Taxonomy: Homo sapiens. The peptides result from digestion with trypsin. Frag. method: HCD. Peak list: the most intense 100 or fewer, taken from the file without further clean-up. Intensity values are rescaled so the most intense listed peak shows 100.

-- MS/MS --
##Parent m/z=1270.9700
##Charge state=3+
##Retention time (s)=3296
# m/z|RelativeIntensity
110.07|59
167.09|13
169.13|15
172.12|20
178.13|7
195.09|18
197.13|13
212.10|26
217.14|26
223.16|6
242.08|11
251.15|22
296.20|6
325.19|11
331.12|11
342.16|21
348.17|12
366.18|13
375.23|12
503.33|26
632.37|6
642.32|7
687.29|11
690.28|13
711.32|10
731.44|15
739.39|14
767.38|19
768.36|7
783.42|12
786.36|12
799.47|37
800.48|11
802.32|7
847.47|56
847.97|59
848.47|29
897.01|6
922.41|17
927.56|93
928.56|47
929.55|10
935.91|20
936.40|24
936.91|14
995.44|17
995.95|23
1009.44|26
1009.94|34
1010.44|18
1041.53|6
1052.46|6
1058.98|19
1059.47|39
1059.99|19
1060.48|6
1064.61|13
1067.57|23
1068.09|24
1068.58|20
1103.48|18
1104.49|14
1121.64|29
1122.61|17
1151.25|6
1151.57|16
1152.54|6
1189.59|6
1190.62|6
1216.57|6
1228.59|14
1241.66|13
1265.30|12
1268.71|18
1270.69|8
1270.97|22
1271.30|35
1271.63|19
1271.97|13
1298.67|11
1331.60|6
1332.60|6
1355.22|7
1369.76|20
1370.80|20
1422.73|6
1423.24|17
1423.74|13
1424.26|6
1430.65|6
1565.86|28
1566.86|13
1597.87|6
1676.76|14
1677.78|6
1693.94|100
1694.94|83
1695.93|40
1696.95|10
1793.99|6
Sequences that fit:
1. MLDSGADYLHLDVMDGHFVPNITFGHPVVESLRK isolated at M+1, probability 0.90
Mods: none; Elemental formula: C171H261N45O50S2; Calculated monoisotopic mass: 3808.8705 Da; Cleavages seen: 18 of 33; Precursor neutral mass: 3809.888 Da (M+1 peak)
Fragment annotation: y4 503.33, y5 632.37, y6 731.44, y8 927.56, y9 1064.61, y10 1121.64, y11 1268.71, y12 1369.76, y15 1693.94, y15^2 847.47, y16^2 897.01, y19^2 1067.57, y21^2 1190.62, y25^2 1422.73, b7 690.28, b10 1103.48, b11 1216.57, b12 1331.60, b13 1430.65, b17^2 935.91, b18^2 1009.44, b19^2 1058.98, a2 217.14, internal-GH-28 167.09, internal-VP-28 169.13, internal-GH 195.09, internal-VP 197.13, internal-PN 212.10, internal-LH-28 223.16, internal-LH 251.15, internal-PVV 296.20, internal-PNI 325.19, internal-DSGA 331.12, internal-GHF 342.16, immonium H 110.07, y15^2 isotope 847.97, y15^2 2nd isotope 848.47, y8 isotope 928.56, b18^2 isotope 1009.94, b18^2 2nd isotope 1010.44, b19^2 isotope 1059.47, b10 isotope 1104.49, b12 isotope 1332.60, y25^2 isotope 1423.24, y25^2 2nd isotope 1423.74, y15 isotope 1694.94